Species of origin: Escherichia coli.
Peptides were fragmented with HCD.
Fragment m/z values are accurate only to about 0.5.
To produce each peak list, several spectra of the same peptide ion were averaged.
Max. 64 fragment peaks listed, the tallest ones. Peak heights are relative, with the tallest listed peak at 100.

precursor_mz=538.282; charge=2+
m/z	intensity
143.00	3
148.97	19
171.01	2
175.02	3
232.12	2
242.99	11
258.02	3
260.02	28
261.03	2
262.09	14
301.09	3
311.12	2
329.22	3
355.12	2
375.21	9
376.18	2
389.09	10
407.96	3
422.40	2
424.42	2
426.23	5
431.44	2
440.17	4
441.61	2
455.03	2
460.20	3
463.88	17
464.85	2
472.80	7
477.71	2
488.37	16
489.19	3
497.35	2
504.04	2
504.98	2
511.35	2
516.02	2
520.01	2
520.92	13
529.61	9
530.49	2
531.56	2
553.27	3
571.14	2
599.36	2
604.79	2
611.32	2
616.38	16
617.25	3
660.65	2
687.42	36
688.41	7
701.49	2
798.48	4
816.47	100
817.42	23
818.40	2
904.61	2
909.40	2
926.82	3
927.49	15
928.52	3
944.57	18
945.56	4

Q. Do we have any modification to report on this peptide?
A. No reportable modification.

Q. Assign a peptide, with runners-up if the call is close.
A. MQEAQLISR (near certain)

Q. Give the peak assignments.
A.
- y7, 816.47
- y6, 687.42
- b2, 260.02
- y7 M+1, 817.42
- y8, 944.57
- y8-H2O++, 463.88
- y5, 616.38
- y4, 488.37
- y8-NH3, 927.49
- y2, 262.09
- b2-NH3, 242.99
- b3, 389.09
- y3, 375.21
- y6 M+1, 688.41
- y8++, 472.80
- y7-H2O, 798.48
- y8 M+1, 945.56
- y8-NH3 M+1, 928.52
- y1, 175.02
- y5 M+1, 617.25
- y4 M+1, 489.19
- b4, 460.20
- a2, 232.12
- y3 M+1, 376.18

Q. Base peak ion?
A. Identity of m/z 816.47: y7 - the last 7 residues (EAQLISR), charge 1+.